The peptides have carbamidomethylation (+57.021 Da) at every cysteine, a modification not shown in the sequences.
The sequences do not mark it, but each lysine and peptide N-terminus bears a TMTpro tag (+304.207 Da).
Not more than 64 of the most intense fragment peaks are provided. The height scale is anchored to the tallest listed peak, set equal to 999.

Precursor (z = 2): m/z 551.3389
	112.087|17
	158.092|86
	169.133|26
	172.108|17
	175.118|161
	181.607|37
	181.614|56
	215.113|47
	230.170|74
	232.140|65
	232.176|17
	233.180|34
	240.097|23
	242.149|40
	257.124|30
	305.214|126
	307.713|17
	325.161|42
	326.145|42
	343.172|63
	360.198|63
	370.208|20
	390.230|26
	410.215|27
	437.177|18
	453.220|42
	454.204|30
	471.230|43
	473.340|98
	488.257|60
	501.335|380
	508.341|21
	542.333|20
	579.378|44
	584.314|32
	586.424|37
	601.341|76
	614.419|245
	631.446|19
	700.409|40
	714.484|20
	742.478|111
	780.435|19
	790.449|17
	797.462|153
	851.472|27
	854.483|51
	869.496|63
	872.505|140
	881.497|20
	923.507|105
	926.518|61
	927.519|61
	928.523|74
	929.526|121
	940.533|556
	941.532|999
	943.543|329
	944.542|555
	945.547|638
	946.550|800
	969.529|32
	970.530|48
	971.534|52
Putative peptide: PVLQQGR
Match probability: 99%
Modified residues: only the fixed ones | Formula: C42[13C]7H85N13[15N]2O13 | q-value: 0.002 | Source protein: Clathrin heavy chain 1 (CLTC, Q00610)
Fragment matches:
immonium R-NH3	112.087
y1-NH3	158.092
y1	175.118
y2-NH3	215.113
y2	232.140
whole tag	305.214
y3-NH3	343.172
y3	360.198
int(LQQ)	370.208
y4-NH3	471.230
a2	473.340
y4	488.257
b2	501.335
prec-H2O^2	542.333
y5-NH3	584.314
a3	586.424
y5	601.341
b3	614.419
y6	700.409
a4	714.484
b4	742.478

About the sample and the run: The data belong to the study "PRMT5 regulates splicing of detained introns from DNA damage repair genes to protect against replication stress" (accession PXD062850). The origin of the sample is Homo sapiens. The sample: material: Merkel cell carcinoma cells. Proteins were digested with trypsin. Fragmentation was carried out by HCD, with Orbitrap Eclipse as the instrument.